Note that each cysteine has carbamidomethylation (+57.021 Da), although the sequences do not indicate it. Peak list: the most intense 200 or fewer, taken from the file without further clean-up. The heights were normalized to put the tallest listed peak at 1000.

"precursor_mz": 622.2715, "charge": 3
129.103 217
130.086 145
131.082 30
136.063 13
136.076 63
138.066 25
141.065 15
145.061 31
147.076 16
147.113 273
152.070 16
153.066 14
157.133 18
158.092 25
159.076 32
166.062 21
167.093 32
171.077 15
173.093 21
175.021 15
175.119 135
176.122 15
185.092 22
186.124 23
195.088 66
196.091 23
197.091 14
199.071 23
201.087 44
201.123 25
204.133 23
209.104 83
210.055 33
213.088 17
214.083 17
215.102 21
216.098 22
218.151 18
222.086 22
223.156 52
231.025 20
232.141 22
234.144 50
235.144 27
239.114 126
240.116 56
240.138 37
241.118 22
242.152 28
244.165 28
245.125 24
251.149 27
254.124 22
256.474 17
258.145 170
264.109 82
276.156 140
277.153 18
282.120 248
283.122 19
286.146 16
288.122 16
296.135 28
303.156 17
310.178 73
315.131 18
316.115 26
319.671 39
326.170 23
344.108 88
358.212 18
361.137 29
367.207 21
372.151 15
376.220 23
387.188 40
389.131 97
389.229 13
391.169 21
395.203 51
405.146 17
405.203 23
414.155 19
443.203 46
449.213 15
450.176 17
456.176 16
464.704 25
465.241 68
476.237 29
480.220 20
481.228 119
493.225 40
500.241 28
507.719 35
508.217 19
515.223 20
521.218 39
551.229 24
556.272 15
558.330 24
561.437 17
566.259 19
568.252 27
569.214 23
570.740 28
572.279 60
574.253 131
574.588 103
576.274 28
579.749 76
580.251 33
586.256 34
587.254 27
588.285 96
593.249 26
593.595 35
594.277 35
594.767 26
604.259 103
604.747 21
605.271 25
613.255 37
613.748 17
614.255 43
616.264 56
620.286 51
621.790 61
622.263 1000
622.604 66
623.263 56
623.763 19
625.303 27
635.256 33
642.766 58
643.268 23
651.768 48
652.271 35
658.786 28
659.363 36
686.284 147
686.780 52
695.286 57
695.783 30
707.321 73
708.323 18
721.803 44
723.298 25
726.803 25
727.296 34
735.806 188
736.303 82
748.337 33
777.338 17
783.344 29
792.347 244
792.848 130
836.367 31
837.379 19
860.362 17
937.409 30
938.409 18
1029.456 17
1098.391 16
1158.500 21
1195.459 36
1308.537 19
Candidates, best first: unidentified

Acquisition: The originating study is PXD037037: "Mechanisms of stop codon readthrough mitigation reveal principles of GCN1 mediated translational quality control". The study covers Caenorhabditis elegans and Homo sapiens. The digesting enzyme was trypsin. MS2 spectra: HCD, acquired on Q Exactive HF.